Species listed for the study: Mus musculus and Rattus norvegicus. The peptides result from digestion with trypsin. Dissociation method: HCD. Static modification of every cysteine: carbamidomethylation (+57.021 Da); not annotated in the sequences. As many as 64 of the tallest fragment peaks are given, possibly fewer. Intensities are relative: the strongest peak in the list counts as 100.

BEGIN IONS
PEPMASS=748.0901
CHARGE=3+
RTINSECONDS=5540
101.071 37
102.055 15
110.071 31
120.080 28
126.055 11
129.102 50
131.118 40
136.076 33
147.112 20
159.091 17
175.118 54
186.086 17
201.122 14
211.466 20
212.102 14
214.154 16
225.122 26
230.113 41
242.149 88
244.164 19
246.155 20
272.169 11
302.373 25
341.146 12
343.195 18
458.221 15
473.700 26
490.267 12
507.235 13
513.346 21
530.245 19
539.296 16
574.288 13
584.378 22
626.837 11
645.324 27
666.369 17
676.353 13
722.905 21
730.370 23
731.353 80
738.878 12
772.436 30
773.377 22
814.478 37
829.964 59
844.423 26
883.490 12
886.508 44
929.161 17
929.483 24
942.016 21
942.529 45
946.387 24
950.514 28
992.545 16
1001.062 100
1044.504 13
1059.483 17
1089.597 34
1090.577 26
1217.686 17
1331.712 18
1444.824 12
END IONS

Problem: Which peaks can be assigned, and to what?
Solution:
175.118 → y1 +R
513.346 → y4 +PLK
584.378 → y5 +A
814.478 → y7 +TE
942.529 → y8 +Q
1089.597 → y9 +F
1217.686 → y10 +K
1331.712 → y11 +N
666.369 → y11++
1444.824 → y12 +I
722.905 → y12++
772.436 → y13++ +V
886.508 → y15++ +ID
950.514 → y16++ +Q
1001.062 → y17++ +T
242.149 → b2 +IQ
343.195 → b3 +T
829.964 → b14++
942.016 → y16-NH3++
992.545 → y17-NH3++
225.122 → b2-NH3
214.154 → a2
212.102 → internal-QT-H2O
230.113 → internal-QT
458.221 → internal-TQID
101.071 → immonium Q
102.055 → immonium E
120.080 → immonium F

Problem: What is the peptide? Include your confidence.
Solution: IQTQIDVINKFQTEAPLKR (99%)
Another precursor seems to contribute: HHQEEVGELLGQIQGCGAAQAQAQAEAR [z=4] - y2 246.155, y5 574.288, y6 645.324, y7 773.377, y8 844.423, b8 946.387, b9 1059.483